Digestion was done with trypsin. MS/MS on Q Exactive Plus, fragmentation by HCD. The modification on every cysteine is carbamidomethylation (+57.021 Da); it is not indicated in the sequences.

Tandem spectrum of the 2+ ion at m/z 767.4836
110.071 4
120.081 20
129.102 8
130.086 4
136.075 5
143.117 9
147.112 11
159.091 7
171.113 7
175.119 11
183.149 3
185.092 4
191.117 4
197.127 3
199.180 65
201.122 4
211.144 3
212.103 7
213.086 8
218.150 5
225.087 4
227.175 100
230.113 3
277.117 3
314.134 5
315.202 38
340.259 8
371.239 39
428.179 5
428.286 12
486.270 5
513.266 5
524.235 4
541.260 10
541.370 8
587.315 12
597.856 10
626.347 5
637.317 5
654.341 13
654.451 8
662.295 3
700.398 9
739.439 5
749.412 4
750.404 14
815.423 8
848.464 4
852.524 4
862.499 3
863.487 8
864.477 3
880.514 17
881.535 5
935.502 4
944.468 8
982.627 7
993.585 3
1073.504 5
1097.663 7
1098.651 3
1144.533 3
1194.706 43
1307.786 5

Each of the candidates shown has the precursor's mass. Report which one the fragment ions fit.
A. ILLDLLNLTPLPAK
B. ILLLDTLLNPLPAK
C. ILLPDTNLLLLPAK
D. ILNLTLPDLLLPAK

The answer is ILLPDTNLLLLPAK, option C. Matching the b and y ions to the spectrum gives 9 for A, 9 for B, 14 for C and 10 for D.

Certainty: 0.99
Assigned peaks: 227.18 b(2), 199.18 a(2), 1194.71 y(11), 315.20 y(3), 880.51 b(8), 750.40 b(7)-NH3, 654.34 internal PDTNLL, 428.29 y(4), 147.11 y(1), 541.26 internal PDTNL, 597.86 y(11)²⁺, 863.49 b(8)-NH3, 213.09 internal PD, 129.10 y(1)-H2O, 541.37 y(5), 654.45 y(6), 340.26 b(3), 1097.66 y(10), 982.63 y(9), 314.13 internal PDT, 218.15 y(2), 428.18 internal PDTN, 1307.79 y(12), 201.12 y(2)-NH3, 185.09 internal PD-CO, 749.41 b(7)-H2O, 130.09 y(1)-NH3, 862.50 b(8)-H2O, 211.14 internal LP, 183.15 internal LP-CO